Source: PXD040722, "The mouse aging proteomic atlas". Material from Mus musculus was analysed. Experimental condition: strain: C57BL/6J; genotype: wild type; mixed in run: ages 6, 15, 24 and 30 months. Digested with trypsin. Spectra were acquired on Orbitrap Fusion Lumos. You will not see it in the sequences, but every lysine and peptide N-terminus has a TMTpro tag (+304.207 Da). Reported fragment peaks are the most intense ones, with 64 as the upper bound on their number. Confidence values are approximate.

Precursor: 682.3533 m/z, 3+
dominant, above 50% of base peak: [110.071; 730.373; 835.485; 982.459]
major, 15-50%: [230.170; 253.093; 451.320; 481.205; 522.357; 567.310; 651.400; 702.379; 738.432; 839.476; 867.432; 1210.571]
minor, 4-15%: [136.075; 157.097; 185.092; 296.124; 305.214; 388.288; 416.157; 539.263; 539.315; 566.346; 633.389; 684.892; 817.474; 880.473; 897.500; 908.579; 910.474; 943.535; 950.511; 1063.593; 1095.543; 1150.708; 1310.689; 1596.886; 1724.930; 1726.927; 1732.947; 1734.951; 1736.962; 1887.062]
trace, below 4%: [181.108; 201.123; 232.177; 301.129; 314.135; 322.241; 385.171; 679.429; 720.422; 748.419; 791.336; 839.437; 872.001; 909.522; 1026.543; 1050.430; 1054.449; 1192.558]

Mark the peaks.
y1 = 451.320, y2 = 522.357, y3 = 651.400, y4 = 738.432, y5 = 835.485, y6 = 950.511, y7 = 1063.593, b2 = 567.310, b3 = 730.373, b4 = 867.432, b5 = 982.459, b6 = 1095.543, b7 = 1210.571, y3-H2O = 633.389, y4-H2O = 720.422, y5-H2O = 817.474, b7-H2O = 1192.558, a2 = 539.315, a3 = 702.379, a4 = 839.437, int(PS-CO) = 157.097, int(PS) = 185.092, int(HD) = 253.093, int(PSE-H2O) = 296.124, int(YH) = 301.129, int(PSE) = 314.135, int(PSEA) = 385.171, int(YHD) = 416.157, int(HDLD) = 481.205, immonium H = 110.071, immonium Y = 136.075, tag ion = 305.214

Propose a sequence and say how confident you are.
DFYHDLDPSEAK
Estimated confidence: 99%
Other possibilities: none close

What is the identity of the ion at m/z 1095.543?
m/z 1095.543 corresponds to b6, i.e. the first 6 residues (DFYHDL), charge 1+.